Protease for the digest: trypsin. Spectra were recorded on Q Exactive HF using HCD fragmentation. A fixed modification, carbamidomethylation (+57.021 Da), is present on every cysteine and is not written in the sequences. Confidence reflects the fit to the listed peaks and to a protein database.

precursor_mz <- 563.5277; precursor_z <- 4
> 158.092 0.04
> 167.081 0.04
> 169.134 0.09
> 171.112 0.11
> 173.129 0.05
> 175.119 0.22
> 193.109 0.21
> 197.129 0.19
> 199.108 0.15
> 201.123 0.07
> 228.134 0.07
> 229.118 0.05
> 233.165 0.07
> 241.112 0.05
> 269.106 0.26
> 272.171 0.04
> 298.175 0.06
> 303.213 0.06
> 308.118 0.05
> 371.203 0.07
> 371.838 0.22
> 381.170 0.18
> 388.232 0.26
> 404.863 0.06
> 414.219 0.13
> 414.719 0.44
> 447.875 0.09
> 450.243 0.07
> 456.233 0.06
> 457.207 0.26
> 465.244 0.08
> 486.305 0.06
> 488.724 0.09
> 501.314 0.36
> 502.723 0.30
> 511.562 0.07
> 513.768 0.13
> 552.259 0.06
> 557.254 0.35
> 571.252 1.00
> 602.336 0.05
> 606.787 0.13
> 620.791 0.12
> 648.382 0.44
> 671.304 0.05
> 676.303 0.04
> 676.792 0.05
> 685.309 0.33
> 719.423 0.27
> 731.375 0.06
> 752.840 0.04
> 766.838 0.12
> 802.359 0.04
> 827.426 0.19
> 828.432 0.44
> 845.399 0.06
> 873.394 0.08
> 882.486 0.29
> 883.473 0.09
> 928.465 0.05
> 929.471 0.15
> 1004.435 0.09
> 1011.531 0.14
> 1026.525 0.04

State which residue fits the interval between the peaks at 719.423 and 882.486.
Gap: 163.063 | Match: tyrosine (Y) | Residue mass: 163.063

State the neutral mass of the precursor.
That works out to 2250.082 Da: (m/z − 1.00728) × 4.

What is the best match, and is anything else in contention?
1. HMSHERPEHVEYAFLNVR (0.99)

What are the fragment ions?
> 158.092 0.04 y1-NH3+
> 167.081 0.04 ?
> 169.134 0.09 ?
> 171.112 0.11 ?
> 173.129 0.05 ?
> 175.119 0.22 y1+
> 193.109 0.21 ?
> 197.129 0.19 ?
> 199.108 0.15 ?
> 201.123 0.07 internal VE-CO
> 228.134 0.07 internal LN
> 229.118 0.05 internal VE
> 233.165 0.07 ?
> 241.112 0.05 a2+
> 269.106 0.26 b2+
> 272.171 0.04 ?
> 298.175 0.06 ?
> 303.213 0.06 ?
> 308.118 0.05 ?
> 371.203 0.07 y3-NH3+
> 371.838 0.22 ?
> 381.170 0.18 b9+++
> 388.232 0.26 y3+
> 404.863 0.06 ?
> 414.219 0.13 ?
> 414.719 0.44 ?
> 447.875 0.09 ?
> 450.243 0.07 ?
> 456.233 0.06 ?
> 457.207 0.26 b11+++
> 465.244 0.08 ?
> 486.305 0.06 ?
> 488.724 0.09 ?
> 501.314 0.36 y4+
> 502.723 0.30 b8++
> 511.562 0.07 b12+++
> 513.768 0.13 ?
> 552.259 0.06 ?
> 557.254 0.35 ?
> 571.252 1.00 b9++
> 602.336 0.05 ?
> 606.787 0.13 ?
> 620.791 0.12 b10++
> 648.382 0.44 y5+
> 671.304 0.05 ?
> 676.303 0.04 b11-H2O++
> 676.792 0.05 b11-NH3++
> 685.309 0.33 b11++
> 719.423 0.27 y6+
> 731.375 0.06 ?
> 752.840 0.04 ?
> 766.838 0.12 b12++
> 802.359 0.04 b13++
> 827.426 0.19 ?
> 828.432 0.44 ?
> 845.399 0.06 ?
> 873.394 0.08 ?
> 882.486 0.29 y7+
> 883.473 0.09 ?
> 928.465 0.05 ?
> 929.471 0.15 ?
> 1004.435 0.09 b8+
> 1011.531 0.14 y8+
> 1026.525 0.04 ?

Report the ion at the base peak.
The annotation at m/z 571.252 is b9++, which stands for the first 9 residues (HMSHERPEH), charge 2+.

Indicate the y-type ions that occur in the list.
y1, y3, y4, y5, y6, y7 and y8.